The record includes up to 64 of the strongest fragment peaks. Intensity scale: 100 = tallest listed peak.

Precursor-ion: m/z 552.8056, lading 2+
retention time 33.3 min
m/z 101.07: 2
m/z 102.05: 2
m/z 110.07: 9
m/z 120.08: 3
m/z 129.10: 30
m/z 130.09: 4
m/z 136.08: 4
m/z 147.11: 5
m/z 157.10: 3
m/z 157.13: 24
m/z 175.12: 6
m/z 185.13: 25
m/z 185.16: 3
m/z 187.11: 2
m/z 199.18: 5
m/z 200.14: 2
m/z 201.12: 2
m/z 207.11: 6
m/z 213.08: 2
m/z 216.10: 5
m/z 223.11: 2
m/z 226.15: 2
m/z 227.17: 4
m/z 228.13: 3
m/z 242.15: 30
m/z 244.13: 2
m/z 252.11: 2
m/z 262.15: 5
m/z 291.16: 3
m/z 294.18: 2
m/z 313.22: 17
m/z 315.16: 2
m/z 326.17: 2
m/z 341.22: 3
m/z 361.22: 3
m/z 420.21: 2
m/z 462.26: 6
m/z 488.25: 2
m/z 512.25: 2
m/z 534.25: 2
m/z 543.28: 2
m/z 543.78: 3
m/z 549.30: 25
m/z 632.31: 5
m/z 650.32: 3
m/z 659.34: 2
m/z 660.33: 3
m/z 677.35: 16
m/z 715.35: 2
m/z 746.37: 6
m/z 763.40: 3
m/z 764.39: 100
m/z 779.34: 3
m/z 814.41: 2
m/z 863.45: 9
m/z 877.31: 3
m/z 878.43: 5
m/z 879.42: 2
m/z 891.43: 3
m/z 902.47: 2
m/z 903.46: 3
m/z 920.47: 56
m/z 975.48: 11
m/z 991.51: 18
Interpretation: LAGVSQSTVSR 99%
Modifications: none
Theoretical neutral mass: 1103.5935 Da
Mass error: +2.9 ppm
Explained intensity: 78%
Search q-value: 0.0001
Source protein: Transcriptional regulator, LacI family (VC_A0673, Q9KLR8)
Protein positions: 23-33
Measured neutral mass: 1103.597 Da
Residues the ladder does not order: none
Peaks accounted for: 101.07 is imm. Q, 129.10 is GV-CO internal, 157.10 is GV internal, 157.13 is a2, 175.12 is y1, 185.13 is b2, 187.11 is VS internal, 201.12 is TV internal, 216.10 is SQ internal, 228.13 is AGV internal, 242.15 is b3, 244.13 is GVS internal, 262.15 is y2, 313.22 is a4, 315.16 is VSQ internal, 341.22 is b4, 361.22 is y3, 462.26 is y4, 549.30 is y5, 659.34 is y6-H2O, 660.33 is y6-NH3, 677.35 is y6, 746.37 is y7-H2O, 764.39 is y7, 863.45 is y8, 902.47 is y9-H2O, 920.47 is y9, 991.51 is y10

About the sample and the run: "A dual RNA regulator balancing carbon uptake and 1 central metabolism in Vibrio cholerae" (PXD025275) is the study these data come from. Origin (species): Vibrio cholerae O1 biovar El Tor str. N16961. Conditions of this sample: material: cell lysate immunoprecipitate; genotype: wild type with SPA-tagged vcdP over-expression plasmid; treatment: anti-FLAG pull-down; medium: LB; time: mid-log phase. Proteins were subjected to digestion with trypsin. Fragmentation: HCD; instrument: Q Exactive Plus.